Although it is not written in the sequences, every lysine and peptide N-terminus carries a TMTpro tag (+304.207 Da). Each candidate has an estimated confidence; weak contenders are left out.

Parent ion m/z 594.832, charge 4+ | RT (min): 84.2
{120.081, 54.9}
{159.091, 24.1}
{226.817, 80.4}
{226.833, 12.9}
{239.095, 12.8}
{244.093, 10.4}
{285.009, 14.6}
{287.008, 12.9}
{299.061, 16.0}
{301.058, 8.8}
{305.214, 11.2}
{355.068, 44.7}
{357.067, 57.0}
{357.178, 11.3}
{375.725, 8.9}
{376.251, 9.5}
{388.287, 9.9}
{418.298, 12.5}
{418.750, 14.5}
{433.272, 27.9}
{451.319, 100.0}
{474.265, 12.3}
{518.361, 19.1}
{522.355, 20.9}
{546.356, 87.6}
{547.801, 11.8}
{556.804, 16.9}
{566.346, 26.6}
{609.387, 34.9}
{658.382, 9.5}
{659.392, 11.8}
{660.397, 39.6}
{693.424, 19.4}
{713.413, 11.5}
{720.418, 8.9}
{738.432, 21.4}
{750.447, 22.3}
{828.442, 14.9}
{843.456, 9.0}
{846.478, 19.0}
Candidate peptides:
#1 AGIFGSQFAIQDVESAK, 0.99
Mods: only the fixed ones
Molecular formula: C95[13C]14H172N22[15N]4O32
Calculated mass: 2375.2982 Da
Species: Bdellovibrio bacteriovorus
Measured neutral mass: 2375.299 Da
Residues whose order the peaks leave open: S6-V13
Assigned peaks:
y1	451.319
y2	522.355
y3	609.387
y4	738.432
b1	376.251
b2	433.272
b3	546.356
b4	693.424
b5	750.447
y4-H2O	720.418
a3	518.361
internal QD	244.093
internal IQD	357.178
immonium F	120.081
whole tag	305.214

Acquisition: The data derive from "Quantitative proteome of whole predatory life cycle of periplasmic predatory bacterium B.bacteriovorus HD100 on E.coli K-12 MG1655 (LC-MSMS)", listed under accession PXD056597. Organism of origin: Bdellovibrio bacteriovorus HD100. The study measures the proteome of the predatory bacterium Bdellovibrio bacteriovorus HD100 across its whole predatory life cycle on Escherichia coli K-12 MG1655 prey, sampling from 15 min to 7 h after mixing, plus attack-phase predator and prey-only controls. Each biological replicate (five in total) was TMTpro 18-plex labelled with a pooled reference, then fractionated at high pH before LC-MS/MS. Sample details: strain: HD100 and K-12 MG1655; material: cell pellet; genotype: wild type; medium: Ca/HEPES buffer. Proteolysis: trypsin. MS/MS acquired on Orbitrap Fusion Lumos.